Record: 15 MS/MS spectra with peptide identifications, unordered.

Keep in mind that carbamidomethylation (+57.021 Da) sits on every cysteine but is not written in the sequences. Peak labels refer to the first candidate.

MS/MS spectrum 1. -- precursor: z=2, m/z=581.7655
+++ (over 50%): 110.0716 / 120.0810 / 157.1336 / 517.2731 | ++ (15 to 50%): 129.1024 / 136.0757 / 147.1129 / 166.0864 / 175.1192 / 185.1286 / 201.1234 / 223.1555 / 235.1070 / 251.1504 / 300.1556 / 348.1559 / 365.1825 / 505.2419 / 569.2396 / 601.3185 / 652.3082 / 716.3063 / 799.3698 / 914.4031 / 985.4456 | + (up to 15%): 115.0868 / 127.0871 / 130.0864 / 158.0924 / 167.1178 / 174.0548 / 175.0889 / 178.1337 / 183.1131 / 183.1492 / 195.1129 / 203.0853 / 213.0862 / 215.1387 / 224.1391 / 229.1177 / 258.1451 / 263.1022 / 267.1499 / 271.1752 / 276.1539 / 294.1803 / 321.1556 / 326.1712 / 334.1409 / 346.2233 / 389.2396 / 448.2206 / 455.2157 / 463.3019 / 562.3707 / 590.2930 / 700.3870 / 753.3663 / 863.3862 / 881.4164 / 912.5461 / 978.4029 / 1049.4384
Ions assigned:
147.1129  y1 +K
365.1825  y2 +W(diox)
569.2396  y4 +GM(ox)
716.3063  y5 +F
978.4029  y7 +DF
1049.4384  y8 +A
185.1286  b2 +LA
300.1556  b3 +D
129.1024  y1-18
130.0864  y1-17
348.1559  y2-17
448.2206  y3-64
505.2419  y4-64
652.3082  y5-64
914.4031  y7-64
985.4456  y8-64
167.1178  b2-18
157.1336  a2
334.1409  int. ADF
120.0810  Imm-F
Rank 1: LADFFGM(ox)W(diox)K
Probability: 90%
Competing matches: none in contention
Molecular formula: C55H75N11O15S | Intensity explained: 45%

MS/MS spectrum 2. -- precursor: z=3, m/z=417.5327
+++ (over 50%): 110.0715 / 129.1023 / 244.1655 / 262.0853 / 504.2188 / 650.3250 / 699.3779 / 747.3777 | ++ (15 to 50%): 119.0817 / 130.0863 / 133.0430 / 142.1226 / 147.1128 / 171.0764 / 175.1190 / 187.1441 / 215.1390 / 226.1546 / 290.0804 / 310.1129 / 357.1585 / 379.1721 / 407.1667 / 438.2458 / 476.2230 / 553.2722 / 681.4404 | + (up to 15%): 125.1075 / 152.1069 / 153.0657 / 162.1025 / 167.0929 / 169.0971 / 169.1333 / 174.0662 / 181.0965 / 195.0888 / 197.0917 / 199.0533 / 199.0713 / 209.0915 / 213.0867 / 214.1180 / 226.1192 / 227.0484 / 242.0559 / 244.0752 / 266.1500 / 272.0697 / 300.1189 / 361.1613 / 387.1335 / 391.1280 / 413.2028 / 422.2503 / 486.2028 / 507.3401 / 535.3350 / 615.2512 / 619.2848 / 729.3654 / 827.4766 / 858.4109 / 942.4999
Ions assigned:
147.1128  y1 +K
244.1655  y2 +P
438.2458  y4 +GH
553.2722  y5 +D
650.3250  y6 +P
747.3777  y7 +P
215.1390  b2 +LT
129.1023  y1-18
130.0863  y1-17
226.1546  y2-18
729.3654  y7-18
858.4109  y8-18
357.1585  b3-18
486.2028  b4-18
187.1441  a2
167.0929  int. GH-28
195.0888  int. GH
213.0867  int. PD
244.0752  int. TC-18
262.0853  int. TC
272.0697  int. CE-18
290.0804  int. CE
310.1129  int. DGH
387.1335  int. CEP
391.1280  int. TCE
407.1667  int. PDGH
504.2188  int. PPDGH
110.0715  Imm-H
133.0430  Imm-C(cam)
Rank 1: LTCEPPDGHPK
Probability: 99%
Competing matches: none in contention
Molecular formula: C53H83N15O18S | Intensity explained: 64%

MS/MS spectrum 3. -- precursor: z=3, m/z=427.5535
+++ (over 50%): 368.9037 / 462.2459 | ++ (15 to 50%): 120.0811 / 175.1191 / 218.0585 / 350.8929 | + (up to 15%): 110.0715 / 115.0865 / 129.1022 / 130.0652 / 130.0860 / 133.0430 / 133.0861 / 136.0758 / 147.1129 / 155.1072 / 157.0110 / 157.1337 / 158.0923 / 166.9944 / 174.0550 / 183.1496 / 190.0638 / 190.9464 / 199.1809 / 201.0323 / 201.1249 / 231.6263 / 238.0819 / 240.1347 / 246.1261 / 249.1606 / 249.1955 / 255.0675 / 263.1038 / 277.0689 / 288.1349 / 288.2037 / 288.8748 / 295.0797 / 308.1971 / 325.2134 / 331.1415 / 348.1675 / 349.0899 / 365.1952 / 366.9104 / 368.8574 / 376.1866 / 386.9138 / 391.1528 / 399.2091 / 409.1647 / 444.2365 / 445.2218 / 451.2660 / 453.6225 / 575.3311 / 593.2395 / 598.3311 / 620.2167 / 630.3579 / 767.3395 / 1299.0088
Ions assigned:
175.1191  y1 +R
365.1952  y2 +W(kyn)
462.2459  y3 +P
231.6263  y3^2+
575.3311  y4 +I
218.0585  b2 +GC
331.1415  b3 +I
593.2395  b5 +FD
158.0923  y1-17
348.1675  y2-17
444.2365  y3-18
445.2218  y3-17
190.0638  a2
263.1038  int. FD
288.1349  int. PW(kyn)
376.1866  int. IFD
120.0811  Imm-F
133.0430  Imm-C(cam)
Rank 1: GCIFDIIPW(kyn)R
Probability: 90%
Competing matches: none in contention
Molecular formula: C59H89N15O15S | Intensity explained: 45%

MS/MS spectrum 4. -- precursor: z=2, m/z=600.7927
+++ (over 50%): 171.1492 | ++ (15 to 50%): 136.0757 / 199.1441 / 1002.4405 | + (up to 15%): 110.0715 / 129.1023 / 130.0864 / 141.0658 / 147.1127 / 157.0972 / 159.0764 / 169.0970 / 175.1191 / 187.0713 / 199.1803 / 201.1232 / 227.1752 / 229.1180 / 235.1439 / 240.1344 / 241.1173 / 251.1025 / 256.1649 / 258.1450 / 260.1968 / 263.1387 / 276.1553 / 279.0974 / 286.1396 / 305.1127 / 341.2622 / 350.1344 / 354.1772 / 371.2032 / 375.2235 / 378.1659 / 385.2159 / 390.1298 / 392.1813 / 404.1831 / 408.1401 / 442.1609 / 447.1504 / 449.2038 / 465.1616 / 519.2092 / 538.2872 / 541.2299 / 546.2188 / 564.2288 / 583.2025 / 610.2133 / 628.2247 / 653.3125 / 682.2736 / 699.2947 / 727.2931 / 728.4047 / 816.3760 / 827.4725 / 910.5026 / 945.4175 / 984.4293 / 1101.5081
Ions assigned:
147.1127  y1 +K
276.1553  y2 +E
375.2235  y3 +V
538.2872  y4 +Y
653.3125  y5 +D
816.3760  y6 +Y
945.4175  y7 +E
1002.4405  y8 +G
1101.5081  y9 +V
199.1441  b2 +VV
256.1649  b3 +G
129.1023  y1-18
130.0864  y1-17
258.1450  y2-18
984.4293  y8-18
171.1492  a2
157.0972  int. VG
159.0764  int. GE-28
187.0713  int. GE
201.1232  int. VE-28
229.1180  int. VE
235.1439  int. YV-28
251.1025  int. YD-28
263.1387  int. YV
279.0974  int. YD
286.1396  int. VGE
350.1344  int. GEY
378.1659  int. DYV
390.1298  int. EYD-18
392.1813  int. YVE
408.1401  int. EYD
442.1609  int. YDY
449.2038  int. VGEY
465.1616  int. GEYD
541.2299  int. YDYV
136.0757  Imm-Y
Rank 1: VVGEYDYVEK
Probability: 99%
Competing matches: none in contention
Molecular formula: C55H81N11O19 | Intensity explained: 83%

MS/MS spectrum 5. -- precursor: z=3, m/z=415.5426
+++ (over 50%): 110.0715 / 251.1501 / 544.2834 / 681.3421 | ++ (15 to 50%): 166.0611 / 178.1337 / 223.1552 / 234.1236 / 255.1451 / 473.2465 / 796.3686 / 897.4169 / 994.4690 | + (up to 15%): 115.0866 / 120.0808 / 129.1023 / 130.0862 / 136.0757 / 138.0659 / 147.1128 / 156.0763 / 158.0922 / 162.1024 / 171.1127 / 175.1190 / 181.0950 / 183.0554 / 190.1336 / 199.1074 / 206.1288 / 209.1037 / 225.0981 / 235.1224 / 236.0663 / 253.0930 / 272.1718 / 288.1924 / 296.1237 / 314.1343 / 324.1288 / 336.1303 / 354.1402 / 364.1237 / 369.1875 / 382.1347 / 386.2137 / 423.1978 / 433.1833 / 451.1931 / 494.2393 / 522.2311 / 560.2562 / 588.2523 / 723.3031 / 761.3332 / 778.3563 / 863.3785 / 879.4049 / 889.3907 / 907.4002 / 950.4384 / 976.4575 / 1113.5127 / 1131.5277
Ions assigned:
175.1190  y1 +R
272.1718  y2 +P
386.2137  y3 +N
473.2465  y4 +S
544.2834  y5 +A
681.3421  y6 +H
796.3686  y7 +D
897.4169  y8 +T
994.4690  y9 +P
1131.5277  y10 +H
251.1501  b2 +LH
158.0922  y1-17
255.1451  y2-17
369.1875  y3-17
778.3563  y7-18
879.4049  y8-18
976.4575  y9-18
1113.5127  y10-18
223.1552  a2
171.1127  int. PT-28
181.0950  int. PT-18
199.1074  int. PT
209.1037  int. HA
225.0981  int. DH-28
253.0930  int. DH
296.1237  int. PTD-18
314.1343  int. PTD
324.1288  int. DHA
336.1303  int. TDH-18
354.1402  int. TDH
451.1931  int. HPTD
522.2311  int. PTDHA
110.0715  Imm-H
Rank 1: LHPTDHASNPR
Probability: 99%
Competing matches: none in contention
Molecular formula: C52H81N19O17 | Intensity explained: 75%

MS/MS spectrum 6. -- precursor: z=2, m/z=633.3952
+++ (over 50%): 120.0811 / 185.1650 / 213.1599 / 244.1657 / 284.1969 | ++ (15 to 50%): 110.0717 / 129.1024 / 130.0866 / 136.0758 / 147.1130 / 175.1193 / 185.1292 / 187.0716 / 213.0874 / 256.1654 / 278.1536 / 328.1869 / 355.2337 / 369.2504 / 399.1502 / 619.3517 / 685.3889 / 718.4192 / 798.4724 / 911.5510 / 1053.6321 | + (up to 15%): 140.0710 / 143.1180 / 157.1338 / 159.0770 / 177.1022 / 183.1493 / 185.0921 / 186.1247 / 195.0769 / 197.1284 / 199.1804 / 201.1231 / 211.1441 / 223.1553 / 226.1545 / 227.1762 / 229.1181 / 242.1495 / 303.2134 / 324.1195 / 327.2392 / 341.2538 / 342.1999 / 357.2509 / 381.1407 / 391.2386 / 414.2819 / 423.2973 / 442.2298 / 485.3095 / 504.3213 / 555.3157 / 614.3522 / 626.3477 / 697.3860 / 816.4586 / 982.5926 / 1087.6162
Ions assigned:
147.1130  y1 +K
244.1657  y2 +P
357.2509  y3 +L
485.3095  y5 +AG
614.3522  y6 +E
685.3889  y7 +A
798.4724  y8 +L
911.5510  y9 +L
982.5926  y10 +A
1053.6321  y11 +A
213.1599  b2 +VL
284.1969  b3 +A
355.2337  b4 +A
129.1024  y1-18
130.0866  y1-17
226.1545  y2-18
185.1650  a2
327.2392  a4
157.1338  int. LA-28
183.1493  int. LP-28
185.1292  int. LA
199.1804  int. LL-28
211.1441  int. LP
227.1762  int. LL
242.1495  int. AGL
256.1654  int. LAA
369.2504  int. LAAL
Rank 1: VLAALLAEAGLPK
Probability: 99%
Competing matches: none in contention
Molecular formula: C59H104N14O16 | Intensity explained: 58%

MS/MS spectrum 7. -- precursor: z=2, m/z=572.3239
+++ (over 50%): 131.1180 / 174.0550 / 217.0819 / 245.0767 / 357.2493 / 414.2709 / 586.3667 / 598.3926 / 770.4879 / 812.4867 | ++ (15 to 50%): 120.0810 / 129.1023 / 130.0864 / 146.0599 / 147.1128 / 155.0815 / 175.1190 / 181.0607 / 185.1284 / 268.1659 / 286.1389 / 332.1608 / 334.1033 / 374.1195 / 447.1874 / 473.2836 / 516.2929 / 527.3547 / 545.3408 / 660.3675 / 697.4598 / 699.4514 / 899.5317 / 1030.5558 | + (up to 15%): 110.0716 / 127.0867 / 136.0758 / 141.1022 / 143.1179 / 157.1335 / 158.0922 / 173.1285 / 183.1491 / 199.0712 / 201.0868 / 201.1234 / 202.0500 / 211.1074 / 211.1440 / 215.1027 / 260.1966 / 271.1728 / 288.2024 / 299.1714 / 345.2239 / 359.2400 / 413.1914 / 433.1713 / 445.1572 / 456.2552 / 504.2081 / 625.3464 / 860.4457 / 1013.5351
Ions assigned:
147.1128  y1 +K
260.1966  y2 +L
357.2493  y3 +P
414.2709  y4 +G
527.3547  y5 +L
598.3926  y6 +A
697.4598  y7 +V
812.4867  y8 +D
1030.5558  y9 +W(diox)
332.1608  b2 +LW(diox)
447.1874  b3 +D
129.1023  y1-18
130.0864  y1-17
1013.5351  y9-17
268.1659  int. LGP
286.1389  int. DVA
433.1713  int. W(diox)DV
504.2081  int. W(diox)DVA
Rank 1: LW(diox)DVALGPLK
Probability: 90%
Competing matches: none in contention
Molecular formula: C54H86N12O15 | Intensity explained: 37%

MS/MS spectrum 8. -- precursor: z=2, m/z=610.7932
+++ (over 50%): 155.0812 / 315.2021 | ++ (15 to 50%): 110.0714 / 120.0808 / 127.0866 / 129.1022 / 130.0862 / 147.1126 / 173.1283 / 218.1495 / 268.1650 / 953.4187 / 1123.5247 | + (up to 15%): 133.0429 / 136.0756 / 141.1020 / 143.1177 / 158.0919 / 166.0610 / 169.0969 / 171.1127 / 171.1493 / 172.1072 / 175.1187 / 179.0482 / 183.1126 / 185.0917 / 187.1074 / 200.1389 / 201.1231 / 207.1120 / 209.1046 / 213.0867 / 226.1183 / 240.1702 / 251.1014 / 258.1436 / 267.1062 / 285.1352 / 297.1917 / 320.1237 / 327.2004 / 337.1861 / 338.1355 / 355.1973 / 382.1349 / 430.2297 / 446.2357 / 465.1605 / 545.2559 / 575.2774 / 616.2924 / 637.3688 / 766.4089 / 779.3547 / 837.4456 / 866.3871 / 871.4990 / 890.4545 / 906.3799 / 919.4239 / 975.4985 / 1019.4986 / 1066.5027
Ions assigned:
147.1126  y1 +K
218.1495  y2 +A
315.2021  y3 +P
430.2297  y4 +D
545.2559  y5 +D
616.2924  y6 +A
779.3547  y7 +Y
866.3871  y8 +S
953.4187  y9 +S
1066.5027  y10 +L
1123.5247  y11 +G
155.0812  b2 +PG
268.1650  b3 +L
355.1973  b4 +S
906.3799  b9
129.1022  y1-18
130.0862  y1-17
200.1389  y2-18
201.1231  y2-17
297.1917  y3-18
337.1861  b4-18
127.0866  a2
240.1702  a3
327.2004  a4
141.1020  int. PA-28
143.1177  int. GL-28
169.0969  int. PA
171.1127  int. GL
185.0917  int. DP-28
213.0867  int. DP
251.1014  int. SY
258.1436  int. GLS
320.1237  int. SSY-18
338.1355  int. SSY
465.1605  int. YADD
136.0756  Imm-Y
Rank 1: PGLSSYADDPAK
Probability: 99%
Competing matches: none in contention
Molecular formula: C53H81N13O20 | Intensity explained: 75%

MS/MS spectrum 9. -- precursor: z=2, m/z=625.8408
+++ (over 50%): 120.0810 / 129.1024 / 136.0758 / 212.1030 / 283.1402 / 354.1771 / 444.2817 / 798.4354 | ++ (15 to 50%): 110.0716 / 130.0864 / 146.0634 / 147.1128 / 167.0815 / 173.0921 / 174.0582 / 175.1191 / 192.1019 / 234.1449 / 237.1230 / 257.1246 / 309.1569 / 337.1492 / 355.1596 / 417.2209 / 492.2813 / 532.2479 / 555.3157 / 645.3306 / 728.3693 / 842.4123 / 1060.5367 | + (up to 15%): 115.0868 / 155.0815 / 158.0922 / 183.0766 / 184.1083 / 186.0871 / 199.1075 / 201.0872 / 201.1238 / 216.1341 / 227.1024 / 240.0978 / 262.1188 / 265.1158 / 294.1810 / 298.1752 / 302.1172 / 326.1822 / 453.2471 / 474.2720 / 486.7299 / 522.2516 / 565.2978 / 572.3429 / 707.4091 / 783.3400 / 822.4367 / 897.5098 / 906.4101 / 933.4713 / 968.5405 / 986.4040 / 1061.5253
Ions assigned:
147.1128  y1 +K
234.1449  y2 +S
444.2817  y4 +PL
572.3429  y5 +Q
798.4354  y7 +PE
897.5098  y8 +V
968.5405  y9 +A
212.1030  b2 +PN
283.1402  b3 +A
354.1771  b4 +A
453.2471  b5 +V
129.1024  y1-18
130.0864  y1-17
216.1341  y2-18
555.3157  y5-17
337.1492  b4-17
184.1083  a2
326.1822  a4
257.1246  int. NAA
298.1752  int. PLS
355.1596  int. PEQ
565.2978  int. PEQPL
Rank 1: PNAAVPEQPLSK
Probability: 99%
Competing matches: none in contention
Molecular formula: C55H91N15O18 | Intensity explained: 48%

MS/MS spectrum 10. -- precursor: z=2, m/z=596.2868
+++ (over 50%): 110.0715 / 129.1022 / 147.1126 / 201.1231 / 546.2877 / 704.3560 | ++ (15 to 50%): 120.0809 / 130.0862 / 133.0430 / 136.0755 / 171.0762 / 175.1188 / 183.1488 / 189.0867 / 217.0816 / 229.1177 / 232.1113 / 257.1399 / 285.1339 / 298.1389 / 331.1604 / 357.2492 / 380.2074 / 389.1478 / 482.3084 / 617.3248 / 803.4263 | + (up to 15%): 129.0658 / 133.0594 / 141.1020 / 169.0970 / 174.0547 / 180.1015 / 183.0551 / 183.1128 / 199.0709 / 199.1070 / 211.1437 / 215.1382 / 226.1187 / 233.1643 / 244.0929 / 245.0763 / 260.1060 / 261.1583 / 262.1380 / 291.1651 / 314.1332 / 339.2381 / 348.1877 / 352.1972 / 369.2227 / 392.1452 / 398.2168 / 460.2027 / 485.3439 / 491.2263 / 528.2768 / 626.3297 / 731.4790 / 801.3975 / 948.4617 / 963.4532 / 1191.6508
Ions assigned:
147.1126  y1 +K
291.1651  y3 +SG
348.1877  y4 +G
546.2877  y6 +PT
617.3248  y7 +A
704.3560  y8 +S
803.4263  y9 +V
963.4532  y10 +C
229.1177  b2 +DI
389.1478  b3 +C
129.1022  y1-18
130.0862  y1-17
331.1604  y4-17
528.2768  y6-18
201.1231  a2
133.0430  Imm-C(cam)
Rank 1: DICVSAPTGSGK
Probability: 99%
Competing matches: none in contention
Molecular formula: C48H82N14O19S | Intensity explained: 41%

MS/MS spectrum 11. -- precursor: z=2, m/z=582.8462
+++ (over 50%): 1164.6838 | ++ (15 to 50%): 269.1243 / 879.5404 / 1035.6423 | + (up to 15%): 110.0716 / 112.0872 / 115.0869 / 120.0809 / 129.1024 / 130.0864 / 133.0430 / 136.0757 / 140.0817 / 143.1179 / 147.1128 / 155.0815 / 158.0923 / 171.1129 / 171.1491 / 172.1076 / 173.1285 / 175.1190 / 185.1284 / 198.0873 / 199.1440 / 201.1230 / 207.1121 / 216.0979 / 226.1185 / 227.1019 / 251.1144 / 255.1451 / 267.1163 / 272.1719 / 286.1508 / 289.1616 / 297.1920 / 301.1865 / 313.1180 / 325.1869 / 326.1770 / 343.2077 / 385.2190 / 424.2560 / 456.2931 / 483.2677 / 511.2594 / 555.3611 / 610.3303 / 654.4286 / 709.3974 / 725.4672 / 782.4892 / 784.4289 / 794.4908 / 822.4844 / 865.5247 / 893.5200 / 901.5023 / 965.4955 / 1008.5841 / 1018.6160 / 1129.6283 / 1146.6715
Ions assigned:
175.1190  y1 +R
272.1719  y2 +P
343.2077  y3 +A
456.2931  y4 +L
555.3611  y5 +V
654.4286  y6 +V
725.4672  y7 +A
782.4892  y8 +G
879.5404  y9 +P
1035.6423  y10 +R
286.1508  b2 +ER
511.2594  b5 +PGA
610.3303  b6 +V
709.3974  b7 +V
822.4844  b8 +L
893.5200  b9 +A
158.0923  y1-17
255.1451  y2-17
1018.6160  y10-17
269.1243  b2-17
483.2677  a5
794.4908  a8
865.5247  a9
1164.6838  precursor
143.1179  int. AV-28
155.0815  int. PG
171.1129  int. AV
171.1491  int. VV-28
185.1284  int. LA
199.1440  int. VV
226.1185  int. PGA
325.1869  int. PGAV
424.2560  int. PGAVV
112.0872  Imm-R-17
Rank 1: ERPGAVVLAPR
Probability: 99%
Competing matches: none in contention
Molecular formula: C51H89N17O14 | Intensity explained: 78%

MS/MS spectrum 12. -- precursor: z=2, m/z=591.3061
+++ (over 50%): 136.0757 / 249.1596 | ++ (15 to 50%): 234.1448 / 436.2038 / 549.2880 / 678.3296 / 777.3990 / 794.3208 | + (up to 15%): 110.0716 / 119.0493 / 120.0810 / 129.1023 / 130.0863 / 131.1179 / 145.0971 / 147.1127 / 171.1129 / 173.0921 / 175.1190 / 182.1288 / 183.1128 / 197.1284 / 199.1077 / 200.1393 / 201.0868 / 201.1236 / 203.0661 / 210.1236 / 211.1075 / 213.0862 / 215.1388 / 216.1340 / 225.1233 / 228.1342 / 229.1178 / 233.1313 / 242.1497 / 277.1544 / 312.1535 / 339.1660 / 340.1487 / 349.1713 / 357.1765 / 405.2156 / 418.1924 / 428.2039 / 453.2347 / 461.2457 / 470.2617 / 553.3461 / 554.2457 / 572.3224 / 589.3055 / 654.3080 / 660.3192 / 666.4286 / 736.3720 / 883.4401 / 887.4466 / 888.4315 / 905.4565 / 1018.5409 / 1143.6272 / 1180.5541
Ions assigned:
147.1127  y1 +K
234.1448  y2 +S
349.1713  y3 +D
436.2038  y4 +S
549.2880  y5 +I
678.3296  y6 +E
777.3990  y7 +V
905.4565  y8 +Q
453.2347  y8^2+
1018.5409  y9 +L
277.1544  b2 +YL
405.2156  b3 +Q
129.1023  y1-18
130.0863  y1-17
216.1340  y2-18
418.1924  y4-18
660.3192  y6-18
887.4466  y8-18
888.4315  y8-17
249.1596  a2
183.1128  int. IS-18
200.1393  int. QV-28
201.1236  int. IS
203.0661  int. SD
211.1075  int. VE-18
228.1342  int. QV
229.1178  int. VE
242.1497  int. LQ
339.1660  int. QVE-18
357.1765  int. QVE
470.2617  int. LQVE
136.0757  Imm-Y
Rank 1: YLQVEISDSK
Probability: 99%
Competing matches: none in contention
Molecular formula: C52H84N12O19 | Intensity explained: 74%

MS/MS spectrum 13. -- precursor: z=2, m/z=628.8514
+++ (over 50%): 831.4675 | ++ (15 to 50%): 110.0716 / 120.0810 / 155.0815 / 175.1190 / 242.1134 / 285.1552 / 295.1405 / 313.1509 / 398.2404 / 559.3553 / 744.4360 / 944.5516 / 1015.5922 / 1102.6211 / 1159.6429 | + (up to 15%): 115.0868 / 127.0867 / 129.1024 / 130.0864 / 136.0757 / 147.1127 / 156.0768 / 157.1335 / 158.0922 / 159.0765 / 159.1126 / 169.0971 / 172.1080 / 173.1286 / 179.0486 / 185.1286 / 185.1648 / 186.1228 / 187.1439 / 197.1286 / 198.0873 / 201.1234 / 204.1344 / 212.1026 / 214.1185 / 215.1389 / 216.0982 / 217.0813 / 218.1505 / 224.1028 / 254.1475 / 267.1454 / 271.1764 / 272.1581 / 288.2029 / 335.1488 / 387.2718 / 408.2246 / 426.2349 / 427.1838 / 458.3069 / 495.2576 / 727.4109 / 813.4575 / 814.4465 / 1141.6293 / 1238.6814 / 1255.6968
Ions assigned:
175.1190  y1 +R
288.2029  y2 +L
387.2718  y3 +V
458.3069  y4 +A
559.3553  y5 +T
744.4360  y7 +NA
831.4675  y8 +S
944.5516  y9 +L
1015.5922  y10 +A
1102.6211  y11 +S
1159.6429  y12 +G
155.0815  b2 +PG
242.1134  b3 +S
313.1509  b4 +A
426.2349  b5 +L
158.0922  y1-17
271.1764  y2-17
727.4109  y7-17
813.4575  y8-18
814.4465  y8-17
1141.6293  y12-18
224.1028  b3-18
295.1405  b4-18
408.2246  b5-18
495.2576  b6-18
127.0867  a2
214.1185  a3
285.1552  a4
398.2404  a5
157.1335  int. AL-28
159.0765  int. SA
173.1286  int. LS-28
185.1286  int. AL
198.0873  int. GSA-18
201.1234  int. LS
216.0982  int. GSA
254.1475  int. SAL-18
272.1581  int. SAL
Rank 1: PGSALSNATAVLR
Probability: 99%
Competing matches: none in contention
Molecular formula: C53H93N17O18 | Intensity explained: 81%

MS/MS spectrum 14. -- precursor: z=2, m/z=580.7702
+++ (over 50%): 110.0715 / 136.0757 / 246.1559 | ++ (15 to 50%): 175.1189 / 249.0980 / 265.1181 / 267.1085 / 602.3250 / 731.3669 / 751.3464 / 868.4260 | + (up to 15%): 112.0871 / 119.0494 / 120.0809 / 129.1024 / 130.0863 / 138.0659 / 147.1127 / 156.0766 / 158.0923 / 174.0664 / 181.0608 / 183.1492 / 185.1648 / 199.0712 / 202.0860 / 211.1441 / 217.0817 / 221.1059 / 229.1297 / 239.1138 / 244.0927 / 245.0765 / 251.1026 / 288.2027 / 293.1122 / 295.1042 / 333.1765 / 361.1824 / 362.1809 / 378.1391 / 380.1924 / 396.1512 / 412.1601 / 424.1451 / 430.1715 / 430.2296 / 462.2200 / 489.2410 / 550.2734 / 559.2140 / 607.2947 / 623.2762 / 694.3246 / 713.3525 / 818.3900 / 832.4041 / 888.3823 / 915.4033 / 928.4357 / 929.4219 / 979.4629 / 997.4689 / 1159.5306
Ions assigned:
175.1189  y1 +R
246.1559  y2 +A
361.1824  y3 +D
489.2410  y4 +Q
602.3250  y5 +L
731.3669  y6 +E
868.4260  y7 +H
997.4689  y8 +E
293.1122  b2 +YE
430.1715  b3 +H
559.2140  b4 +E
158.0923  y1-17
229.1297  y2-17
713.3525  y6-18
979.4629  y8-18
412.1601  b3-18
265.1181  a2
239.1138  int. EH-28
244.0927  int. QD
249.0980  int. EH-18
267.1085  int. EH
362.1809  int. HEL-18
378.1391  int. EHE-18
380.1924  int. HEL
396.1512  int. EHE
110.0715  Imm-H
112.0871  Imm-R-17
136.0757  Imm-Y
Rank 1: YEHELQDAR
Probability: 99%
Competing matches: none in contention
Molecular formula: C49H73N15O18 | Intensity explained: 74%

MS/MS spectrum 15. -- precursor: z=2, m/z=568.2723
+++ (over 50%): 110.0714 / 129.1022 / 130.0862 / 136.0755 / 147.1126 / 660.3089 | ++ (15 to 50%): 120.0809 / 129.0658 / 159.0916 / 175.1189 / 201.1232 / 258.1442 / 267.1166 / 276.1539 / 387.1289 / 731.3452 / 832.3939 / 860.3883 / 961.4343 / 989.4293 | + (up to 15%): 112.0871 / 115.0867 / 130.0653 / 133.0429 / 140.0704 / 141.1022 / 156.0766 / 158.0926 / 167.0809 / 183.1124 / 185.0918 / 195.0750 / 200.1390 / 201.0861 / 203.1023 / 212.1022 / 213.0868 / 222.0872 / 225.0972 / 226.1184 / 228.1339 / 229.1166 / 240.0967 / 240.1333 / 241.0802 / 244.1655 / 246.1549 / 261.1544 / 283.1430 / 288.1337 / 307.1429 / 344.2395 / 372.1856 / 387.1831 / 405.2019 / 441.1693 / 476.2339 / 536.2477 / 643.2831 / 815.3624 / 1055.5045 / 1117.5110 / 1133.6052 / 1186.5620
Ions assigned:
147.1126  y1 +K
276.1539  y2 +E
476.2339  y4 +AE
660.3089  b5
731.3452  b6 +A
860.3883  b7 +E
989.4293  b8 +E
129.1022  y1-18
130.0862  y1-17
258.1442  y2-18
387.1831  y3-18
643.2831  b5-17
832.3939  a7
961.4343  a8
112.0871  Imm-R-17
159.0916  Imm-W
Rank 1: RLGW(diox)DAEEK
Probability: 85%
Competing matches: another sequence or form (15%)
Molecular formula: C48H74N14O18 | Intensity explained: 48%

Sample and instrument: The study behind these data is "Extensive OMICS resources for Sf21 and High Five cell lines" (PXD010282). Organisms in this study: Spodoptera frugiperda and Trichoplusia ni. The peptides result from digestion with trypsin. Fragment m/z values are singly charged equivalents where a charge could be assigned, and as recorded otherwise.